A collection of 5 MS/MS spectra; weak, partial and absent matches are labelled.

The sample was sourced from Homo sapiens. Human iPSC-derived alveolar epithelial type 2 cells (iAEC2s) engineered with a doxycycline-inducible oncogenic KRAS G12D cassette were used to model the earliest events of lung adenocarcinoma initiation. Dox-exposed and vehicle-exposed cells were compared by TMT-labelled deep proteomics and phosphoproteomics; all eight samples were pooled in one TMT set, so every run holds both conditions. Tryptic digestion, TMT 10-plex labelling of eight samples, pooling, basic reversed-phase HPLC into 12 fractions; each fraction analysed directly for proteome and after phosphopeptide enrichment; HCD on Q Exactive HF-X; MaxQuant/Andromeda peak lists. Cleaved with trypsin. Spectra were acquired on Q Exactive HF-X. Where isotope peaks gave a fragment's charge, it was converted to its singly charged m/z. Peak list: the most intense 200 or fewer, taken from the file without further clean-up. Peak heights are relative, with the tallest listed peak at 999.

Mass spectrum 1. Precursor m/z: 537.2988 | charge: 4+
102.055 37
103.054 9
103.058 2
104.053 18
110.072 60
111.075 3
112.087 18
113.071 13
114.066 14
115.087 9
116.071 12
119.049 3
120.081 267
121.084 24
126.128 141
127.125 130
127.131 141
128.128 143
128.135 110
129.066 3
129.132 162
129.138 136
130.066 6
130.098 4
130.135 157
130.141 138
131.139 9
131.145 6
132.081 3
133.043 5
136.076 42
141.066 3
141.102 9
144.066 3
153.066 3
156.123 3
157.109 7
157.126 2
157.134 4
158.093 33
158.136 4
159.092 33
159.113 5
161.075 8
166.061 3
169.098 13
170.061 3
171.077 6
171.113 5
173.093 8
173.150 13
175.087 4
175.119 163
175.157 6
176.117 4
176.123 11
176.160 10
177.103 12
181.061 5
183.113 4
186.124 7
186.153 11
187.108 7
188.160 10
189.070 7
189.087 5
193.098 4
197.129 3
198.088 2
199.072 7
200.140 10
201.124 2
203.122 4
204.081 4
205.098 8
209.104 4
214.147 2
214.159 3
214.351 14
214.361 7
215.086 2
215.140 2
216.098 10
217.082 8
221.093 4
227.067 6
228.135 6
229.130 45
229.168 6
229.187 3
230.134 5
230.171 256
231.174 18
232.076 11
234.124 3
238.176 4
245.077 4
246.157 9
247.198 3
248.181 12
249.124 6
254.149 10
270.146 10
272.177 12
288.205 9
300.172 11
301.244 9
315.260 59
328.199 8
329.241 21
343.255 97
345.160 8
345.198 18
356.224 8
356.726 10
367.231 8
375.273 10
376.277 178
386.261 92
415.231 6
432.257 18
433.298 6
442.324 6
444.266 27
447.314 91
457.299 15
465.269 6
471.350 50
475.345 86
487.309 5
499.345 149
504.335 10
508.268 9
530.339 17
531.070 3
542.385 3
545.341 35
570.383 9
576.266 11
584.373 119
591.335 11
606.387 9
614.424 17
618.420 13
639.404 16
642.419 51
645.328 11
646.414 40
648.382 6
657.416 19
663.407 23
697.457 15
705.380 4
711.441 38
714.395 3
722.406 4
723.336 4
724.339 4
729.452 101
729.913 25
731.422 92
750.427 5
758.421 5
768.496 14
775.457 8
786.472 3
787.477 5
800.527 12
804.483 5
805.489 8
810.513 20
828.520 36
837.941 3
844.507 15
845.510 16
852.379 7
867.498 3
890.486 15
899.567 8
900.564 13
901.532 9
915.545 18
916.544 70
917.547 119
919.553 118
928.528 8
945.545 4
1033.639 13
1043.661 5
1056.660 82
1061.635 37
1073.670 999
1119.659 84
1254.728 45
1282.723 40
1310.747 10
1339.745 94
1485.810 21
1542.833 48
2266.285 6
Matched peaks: 376.277 y1; 447.314 y2; 584.373 y3; 697.457 y4; 768.496 y5; 928.528 y6; 329.241 b1; 386.261 b2; 499.345 b3; 646.414 b4; 775.457 b5; 890.486 b6; 301.244 a1; 471.350 a3; 618.420 a4; 345.160 internal-LC[Carbamidomethyl]A; 102.055 imm(E); 110.072 imm(H); 120.081 imm(F); 133.043 imm(C(cam)); 230.171 cleaved tag; 126.128 reporter; 127.125 reporter; 127.131 reporter; 128.128 reporter; 128.135 reporter; 129.132 reporter; 129.138 reporter; 130.135 reporter; 130.141 reporter; 131.139 reporter; 131.145 reporter; 103.058 imm(E)+i; 111.075 imm(H)+i; 121.084 imm(F)+i; 231.174 cleaved tag+i
Shortlist:
- [TMT6plex]-VGLFEDTNLC[Carbamidomethyl]AIHAK[TMT6plex] 99%
Elemental formula: C90[13C]8H158N22[15N]2O27S

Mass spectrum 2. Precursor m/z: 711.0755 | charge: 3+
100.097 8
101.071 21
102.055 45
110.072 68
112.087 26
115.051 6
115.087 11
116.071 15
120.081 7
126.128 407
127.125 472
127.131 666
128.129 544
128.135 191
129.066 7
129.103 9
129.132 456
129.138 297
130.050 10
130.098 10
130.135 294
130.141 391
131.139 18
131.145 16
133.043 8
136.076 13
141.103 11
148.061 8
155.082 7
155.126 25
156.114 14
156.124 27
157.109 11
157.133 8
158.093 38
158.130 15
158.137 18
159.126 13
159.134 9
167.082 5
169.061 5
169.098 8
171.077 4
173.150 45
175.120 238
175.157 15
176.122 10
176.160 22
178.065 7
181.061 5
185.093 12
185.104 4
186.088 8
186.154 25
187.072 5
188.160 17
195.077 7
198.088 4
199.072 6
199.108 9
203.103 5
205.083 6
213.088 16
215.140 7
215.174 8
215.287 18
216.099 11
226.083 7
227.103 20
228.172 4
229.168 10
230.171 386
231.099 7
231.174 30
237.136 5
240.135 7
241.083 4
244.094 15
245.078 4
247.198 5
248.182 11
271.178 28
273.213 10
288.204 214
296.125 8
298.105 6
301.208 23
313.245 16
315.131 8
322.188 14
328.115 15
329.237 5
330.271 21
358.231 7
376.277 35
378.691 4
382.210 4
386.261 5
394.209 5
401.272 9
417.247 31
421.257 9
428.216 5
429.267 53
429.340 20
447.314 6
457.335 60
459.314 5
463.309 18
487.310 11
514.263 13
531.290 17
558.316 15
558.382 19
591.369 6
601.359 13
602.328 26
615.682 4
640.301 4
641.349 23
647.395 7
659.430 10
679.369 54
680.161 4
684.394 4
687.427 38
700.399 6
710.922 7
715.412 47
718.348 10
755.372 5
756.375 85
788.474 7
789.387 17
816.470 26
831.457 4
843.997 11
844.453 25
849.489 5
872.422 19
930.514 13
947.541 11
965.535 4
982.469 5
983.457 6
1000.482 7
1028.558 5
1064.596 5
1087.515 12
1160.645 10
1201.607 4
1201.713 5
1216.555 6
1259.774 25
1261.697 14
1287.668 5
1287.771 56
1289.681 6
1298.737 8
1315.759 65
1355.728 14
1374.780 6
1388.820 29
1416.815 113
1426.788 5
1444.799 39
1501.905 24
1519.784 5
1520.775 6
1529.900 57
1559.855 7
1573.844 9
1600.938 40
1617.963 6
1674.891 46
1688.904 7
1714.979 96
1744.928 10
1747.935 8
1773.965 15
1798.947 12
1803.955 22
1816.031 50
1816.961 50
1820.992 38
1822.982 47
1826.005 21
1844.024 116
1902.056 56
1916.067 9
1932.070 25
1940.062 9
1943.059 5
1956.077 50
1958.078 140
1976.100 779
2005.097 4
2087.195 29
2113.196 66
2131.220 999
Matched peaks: 175.120 y1; 288.204 y2; 417.247 y3; 531.290 y4; 602.328 y5; 715.412 y6; 844.453 y7; 1201.713 y8; 601.359 y8²⁺; 1315.759 y9; 1444.799 y10; 1573.844 y11; 1674.891 y12; 1773.965 y13; 457.335 b2; 558.382 b3; 687.427 b4; 816.470 b5; 930.514 b6; 1287.771 b7; 1416.815 b8; 1529.900 b9; 1600.938 b10; 1714.979 b11; 1844.024 b12; 157.109 y1-H2O; 158.093 y1-NH3; 271.178 y2-NH3; 514.263 y4-NH3; 1298.737 y9-NH3; 1426.788 y10-H2O; 700.399 b8-NH3²⁺; 1826.005 b12-H2O; 330.271 a1; 429.340 a2; 659.430 a4; 788.474 a5; 1259.774 a7; 1388.820 a8; 1501.905 a9; 1816.031 a12; 2131.220 parent; 315.131 internal-ANE; 428.216 internal-ELAN; 102.055 imm(E); 112.087 imm(R-NH3); 230.171 cleaved tag; 126.128 reporter; 127.125 reporter; 127.131 reporter; 128.129 reporter; 128.135 reporter; 129.132 reporter; 129.138 reporter; 130.135 reporter; 130.141 reporter; 131.139 reporter; 131.145 reporter; 176.122 y1+i; 231.174 cleaved tag+i
Shortlist:
- [TMT6plex]-KVTEENK[TMT6plex]ELANELR 55%
- K[TMT6plex]VTEENK[TMT6plex]ELANELR 45%
From protein: Thrombospondin-1 (THBS1, P07996)

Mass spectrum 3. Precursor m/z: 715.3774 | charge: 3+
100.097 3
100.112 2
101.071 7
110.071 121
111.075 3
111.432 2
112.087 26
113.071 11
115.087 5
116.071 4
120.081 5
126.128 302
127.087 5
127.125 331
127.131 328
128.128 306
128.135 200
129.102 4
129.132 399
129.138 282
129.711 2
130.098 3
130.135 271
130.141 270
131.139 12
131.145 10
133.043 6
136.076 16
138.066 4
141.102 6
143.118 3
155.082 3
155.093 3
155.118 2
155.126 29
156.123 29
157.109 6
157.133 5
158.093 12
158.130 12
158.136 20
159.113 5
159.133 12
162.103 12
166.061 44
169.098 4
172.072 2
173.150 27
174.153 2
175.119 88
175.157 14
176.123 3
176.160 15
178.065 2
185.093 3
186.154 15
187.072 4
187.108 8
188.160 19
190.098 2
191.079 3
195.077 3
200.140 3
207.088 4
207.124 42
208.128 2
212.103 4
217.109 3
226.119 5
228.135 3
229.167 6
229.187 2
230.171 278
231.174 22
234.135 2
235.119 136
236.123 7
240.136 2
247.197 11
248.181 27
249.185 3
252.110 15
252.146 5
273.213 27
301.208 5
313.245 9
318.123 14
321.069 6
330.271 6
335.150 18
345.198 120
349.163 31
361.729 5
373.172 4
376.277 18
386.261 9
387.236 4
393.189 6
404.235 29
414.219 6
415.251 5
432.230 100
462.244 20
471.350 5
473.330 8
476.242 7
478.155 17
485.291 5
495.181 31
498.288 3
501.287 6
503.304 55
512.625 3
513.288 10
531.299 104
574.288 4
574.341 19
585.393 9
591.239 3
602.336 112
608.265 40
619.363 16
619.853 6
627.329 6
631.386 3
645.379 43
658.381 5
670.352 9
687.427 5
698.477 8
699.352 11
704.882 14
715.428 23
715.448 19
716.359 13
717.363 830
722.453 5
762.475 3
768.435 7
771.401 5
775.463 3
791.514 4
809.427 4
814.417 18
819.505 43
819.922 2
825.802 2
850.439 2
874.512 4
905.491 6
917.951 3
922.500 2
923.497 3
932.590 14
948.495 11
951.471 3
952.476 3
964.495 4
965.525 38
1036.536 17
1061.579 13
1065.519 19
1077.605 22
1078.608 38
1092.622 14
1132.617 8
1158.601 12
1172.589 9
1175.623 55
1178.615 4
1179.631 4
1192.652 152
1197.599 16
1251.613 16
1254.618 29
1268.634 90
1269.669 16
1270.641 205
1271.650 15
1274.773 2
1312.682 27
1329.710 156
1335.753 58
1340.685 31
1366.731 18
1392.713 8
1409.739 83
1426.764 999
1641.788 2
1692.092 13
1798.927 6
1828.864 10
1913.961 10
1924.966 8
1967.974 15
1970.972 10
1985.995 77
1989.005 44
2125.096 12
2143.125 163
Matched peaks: 175.119 y1; 335.150 y2; 495.181 y3; 608.265 y4; 965.525 y5; 1078.608 y6; 1192.652 y7; 1329.710 y8; 1426.764 y9; 771.401 y10²⁺; 1798.927 y13; 345.198 b1; 432.230 b2; 531.299 b3; 602.336 b4; 717.363 b5; 814.417 b6; 951.471 b7; 476.242 b7²⁺; 1065.519 b8; 768.435 b10²⁺; 157.109 y1-H2O; 158.093 y1-NH3; 318.123 y2-NH3; 478.155 y3-NH3; 591.239 y4-NH3; 948.495 y5-NH3; 1061.579 y6-NH3; 1175.623 y7-NH3; 1312.682 y8-NH3; 1409.739 y9-NH3; 414.219 b2-H2O; 513.288 b3-H2O; 699.352 b5-H2O; 404.235 a2; 503.304 a3; 574.341 a4; 2143.125 parent; 159.113 internal-SV-CO; 169.098 internal-SV-H2O; 187.072 internal-AD; 187.108 internal-SV; 200.140 internal-NL-CO; 207.124 internal-PH-CO; 228.135 internal-NL; 235.119 internal-PH; 252.110 internal-HN; 321.069 internal-C[Carbamidomethyl]C[Carbamidomethyl]; 349.163 internal-PHN; 373.172 internal-SVAD; 462.244 internal-PHNL; 471.350 internal-LK[TMT6plex]; 585.393 internal-NLK[TMT6plex]; 698.477 internal-NLK[TMT6plex]I; 722.453 internal-HNLK[TMT6plex]; 819.505 internal-PHNLK[TMT6plex]; 932.590 internal-PHNLK[TMT6plex]I; 110.071 imm(H); 112.087 imm(R-NH3); 133.043 imm(C(cam)); 230.171 cleaved tag; 126.128 reporter; 127.125 reporter; 127.131 reporter; 128.128 reporter; 128.135 reporter; 129.132 reporter; 129.138 reporter; 130.135 reporter; 130.141 reporter; 131.139 reporter; 131.145 reporter; 111.075 imm(H)+i; 176.123 y1+i; 208.128 internal-PH-CO+i; 231.174 cleaved tag+i; 236.123 internal-PH+i; 952.476 b7+i
Shortlist:
- [TMT6plex]-DSVADPHNLK[TMT6plex]IC[Carbamidomethyl]C[Carbamidomethyl]R selected as M+1 99%
Elemental formula: C84[13C]8H153N25[15N]2O27S2

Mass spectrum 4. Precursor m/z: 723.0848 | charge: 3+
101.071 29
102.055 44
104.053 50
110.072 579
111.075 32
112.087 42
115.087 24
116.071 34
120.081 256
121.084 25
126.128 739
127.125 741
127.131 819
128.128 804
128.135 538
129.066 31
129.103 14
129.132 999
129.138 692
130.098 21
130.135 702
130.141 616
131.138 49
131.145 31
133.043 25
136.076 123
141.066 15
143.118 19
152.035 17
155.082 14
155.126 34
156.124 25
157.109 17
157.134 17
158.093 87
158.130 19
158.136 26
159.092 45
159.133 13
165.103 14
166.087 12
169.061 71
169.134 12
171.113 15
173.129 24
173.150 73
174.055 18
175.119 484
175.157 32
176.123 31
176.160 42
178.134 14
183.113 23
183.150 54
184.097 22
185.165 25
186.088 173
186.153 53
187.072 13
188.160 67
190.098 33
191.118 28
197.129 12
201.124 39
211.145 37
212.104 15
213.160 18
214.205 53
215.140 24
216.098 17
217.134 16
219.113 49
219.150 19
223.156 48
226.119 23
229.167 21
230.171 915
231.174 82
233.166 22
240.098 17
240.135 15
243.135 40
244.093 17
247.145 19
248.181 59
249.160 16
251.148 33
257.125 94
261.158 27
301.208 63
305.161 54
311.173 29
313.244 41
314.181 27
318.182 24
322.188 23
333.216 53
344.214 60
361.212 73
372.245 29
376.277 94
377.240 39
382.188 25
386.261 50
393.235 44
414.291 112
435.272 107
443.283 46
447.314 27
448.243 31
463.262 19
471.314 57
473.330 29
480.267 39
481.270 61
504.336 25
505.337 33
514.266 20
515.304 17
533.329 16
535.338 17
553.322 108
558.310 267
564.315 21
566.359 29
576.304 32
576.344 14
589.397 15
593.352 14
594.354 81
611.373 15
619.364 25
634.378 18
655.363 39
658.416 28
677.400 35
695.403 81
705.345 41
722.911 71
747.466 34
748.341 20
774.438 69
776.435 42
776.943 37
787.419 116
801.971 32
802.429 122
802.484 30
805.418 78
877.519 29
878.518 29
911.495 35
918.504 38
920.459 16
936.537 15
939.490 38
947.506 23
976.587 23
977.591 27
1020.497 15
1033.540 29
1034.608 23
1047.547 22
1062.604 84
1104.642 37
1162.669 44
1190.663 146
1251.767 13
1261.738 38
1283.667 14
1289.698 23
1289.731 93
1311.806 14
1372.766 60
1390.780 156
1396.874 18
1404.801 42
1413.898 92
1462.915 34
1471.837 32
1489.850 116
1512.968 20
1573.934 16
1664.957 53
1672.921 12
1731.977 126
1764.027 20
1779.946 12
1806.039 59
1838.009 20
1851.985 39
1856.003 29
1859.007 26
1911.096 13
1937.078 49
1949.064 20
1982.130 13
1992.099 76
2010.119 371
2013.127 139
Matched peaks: 175.119 y1; 322.188 y2; 435.272 y3; 564.315 y4; 677.400 y5; 877.519 y7; 976.587 y8; 1104.642 y9; 1806.039 y13; 361.212 b1; 448.243 b2; 576.304 b3; 705.345 b4; 1062.604 b5; 1190.663 b6; 1289.731 b7; 1390.780 b8; 1489.850 b9; 801.971 b10²⁺; 1731.977 b11; 157.109 y1-H2O; 158.093 y1-NH3; 305.161 y2-NH3; 1372.766 b8-H2O; 1471.837 b9-H2O; 333.216 a1; 1034.608 a5; 1162.669 a6; 1261.738 a7; 101.071 imm(Q); 102.055 imm(E); 104.053 imm(M); 112.087 imm(R-NH3); 120.081 imm(F); 230.171 cleaved tag; 126.128 reporter; 127.125 reporter; 127.131 reporter; 128.128 reporter; 128.135 reporter; 129.132 reporter; 129.138 reporter; 130.135 reporter; 130.141 reporter; 131.138 reporter; 131.145 reporter; 121.084 imm(F)+i; 176.123 y1+i; 231.174 cleaved tag+i; 878.518 y7+i; 977.591 y8+i
Shortlist:
- [TMT6plex]-MSQEK[TMT6plex]QVTVLELFR selected as M+1 99%
Elemental formula: C91[13C]8H166N22[15N]2O27S

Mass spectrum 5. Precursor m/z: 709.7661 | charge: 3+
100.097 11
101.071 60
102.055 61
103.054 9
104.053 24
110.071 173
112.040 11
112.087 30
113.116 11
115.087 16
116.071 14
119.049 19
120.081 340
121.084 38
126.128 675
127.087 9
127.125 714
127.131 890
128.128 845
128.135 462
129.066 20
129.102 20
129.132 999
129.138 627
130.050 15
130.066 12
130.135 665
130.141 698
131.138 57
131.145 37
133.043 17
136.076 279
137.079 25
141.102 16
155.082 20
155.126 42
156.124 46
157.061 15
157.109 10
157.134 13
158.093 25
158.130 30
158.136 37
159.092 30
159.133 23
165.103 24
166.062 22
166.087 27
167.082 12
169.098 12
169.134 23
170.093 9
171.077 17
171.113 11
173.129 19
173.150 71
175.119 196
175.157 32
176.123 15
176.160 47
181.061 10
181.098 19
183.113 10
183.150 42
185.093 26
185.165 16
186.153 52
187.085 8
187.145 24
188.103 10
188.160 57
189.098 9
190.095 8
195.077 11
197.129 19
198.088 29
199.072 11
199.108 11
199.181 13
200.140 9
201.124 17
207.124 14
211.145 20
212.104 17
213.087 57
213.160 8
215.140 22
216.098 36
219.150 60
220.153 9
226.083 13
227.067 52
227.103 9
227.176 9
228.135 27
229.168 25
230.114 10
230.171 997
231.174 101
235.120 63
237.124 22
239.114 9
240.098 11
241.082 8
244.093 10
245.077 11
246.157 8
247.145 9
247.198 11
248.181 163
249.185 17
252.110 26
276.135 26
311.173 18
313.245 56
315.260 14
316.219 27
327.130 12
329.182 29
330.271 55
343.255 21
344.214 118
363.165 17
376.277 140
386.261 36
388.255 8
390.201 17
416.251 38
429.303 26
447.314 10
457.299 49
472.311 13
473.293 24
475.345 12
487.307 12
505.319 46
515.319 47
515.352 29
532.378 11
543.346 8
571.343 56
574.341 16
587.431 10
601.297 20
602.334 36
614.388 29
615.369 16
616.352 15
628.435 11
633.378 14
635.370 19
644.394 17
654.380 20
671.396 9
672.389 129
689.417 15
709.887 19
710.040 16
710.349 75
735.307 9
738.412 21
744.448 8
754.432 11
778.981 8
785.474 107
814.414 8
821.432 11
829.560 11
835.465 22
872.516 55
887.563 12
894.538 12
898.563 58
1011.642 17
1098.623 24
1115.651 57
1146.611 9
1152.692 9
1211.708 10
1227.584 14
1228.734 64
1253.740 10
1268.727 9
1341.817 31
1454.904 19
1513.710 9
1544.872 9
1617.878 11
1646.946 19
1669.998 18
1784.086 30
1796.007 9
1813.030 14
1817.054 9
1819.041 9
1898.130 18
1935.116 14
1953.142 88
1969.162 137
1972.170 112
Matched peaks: 175.119 y1; 532.378 y2; 887.563 y5; 1115.651 y7; 1228.734 y8; 1341.817 y9; 1454.904 y10; 1669.998 y12; 344.214 b1; 457.299 b2; 571.343 b3; 672.389 b4; 785.474 b5; 898.563 b6; 1011.642 b7; 157.109 y1-H2O; 158.093 y1-NH3; 515.352 y2-NH3; 628.435 y3-NH3; 1098.623 y7-NH3; 1211.708 y8-NH3; 654.380 b4-H2O; 316.219 a1; 429.303 a2; 543.346 a3; 644.394 a4; 101.071 imm(Q); 112.087 imm(R-NH3); 230.171 cleaved tag; 126.128 reporter; 127.125 reporter; 127.131 reporter; 128.128 reporter; 128.135 reporter; 129.132 reporter; 129.138 reporter; 130.135 reporter; 130.141 reporter; 131.138 reporter; 131.145 reporter; 176.123 y1+i; 231.174 cleaved tag+i
Shortlist:
- [TMT6plex]-NLNTLLLNNNQIK[TMT6plex]R selected as M+1 99%
Elemental formula: C87[13C]8H166N26[15N]2O26
From protein: Peroxidasin homolog (PXDN, Q92626)